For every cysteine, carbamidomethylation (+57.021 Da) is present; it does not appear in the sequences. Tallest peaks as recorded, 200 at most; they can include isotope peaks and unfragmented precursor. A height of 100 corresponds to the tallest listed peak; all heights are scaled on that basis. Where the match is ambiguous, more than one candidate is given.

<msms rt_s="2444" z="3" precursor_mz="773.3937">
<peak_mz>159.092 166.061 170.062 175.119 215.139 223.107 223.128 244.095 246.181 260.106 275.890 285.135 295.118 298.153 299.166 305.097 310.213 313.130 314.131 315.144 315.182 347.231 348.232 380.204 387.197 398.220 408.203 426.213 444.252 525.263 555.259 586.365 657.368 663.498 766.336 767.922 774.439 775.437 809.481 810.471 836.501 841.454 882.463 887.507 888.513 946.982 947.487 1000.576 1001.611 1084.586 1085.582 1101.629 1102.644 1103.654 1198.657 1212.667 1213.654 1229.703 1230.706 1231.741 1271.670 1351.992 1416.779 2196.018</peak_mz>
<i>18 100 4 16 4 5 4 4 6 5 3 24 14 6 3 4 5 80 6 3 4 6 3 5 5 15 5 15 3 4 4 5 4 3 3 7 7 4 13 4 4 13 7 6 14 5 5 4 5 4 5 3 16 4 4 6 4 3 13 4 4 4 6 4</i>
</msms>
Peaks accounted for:
b1	166.06
b2	313.13
a2	285.14
y1	175.12
b3	426.21
a3	398.22
b2-H2O	295.12
y16^2	882.46
y13^2	767.92
b2 13C	314.13
y17^2	946.98
y17^2 13C	947.49
b3-H2O	408.20
y5	586.37
y7	836.50
EGG internal	244.10
b4	555.26
Candidates, best first:
1. (fo)-HFIEGGDLGNREEHINALIR [0.40]
Observed mass: 2317.159 Da

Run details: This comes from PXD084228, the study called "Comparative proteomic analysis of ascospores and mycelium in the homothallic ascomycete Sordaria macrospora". The sample is from Sordaria macrospora. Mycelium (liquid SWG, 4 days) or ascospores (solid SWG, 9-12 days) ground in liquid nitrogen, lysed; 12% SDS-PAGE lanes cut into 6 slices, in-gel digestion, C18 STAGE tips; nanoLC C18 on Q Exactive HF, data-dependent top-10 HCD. Sample details: genotype: wild type; medium: SWG medium. Proteolytic enzyme: trypsin. Instrument used: Q Exactive HF. Fragmentation used: HCD.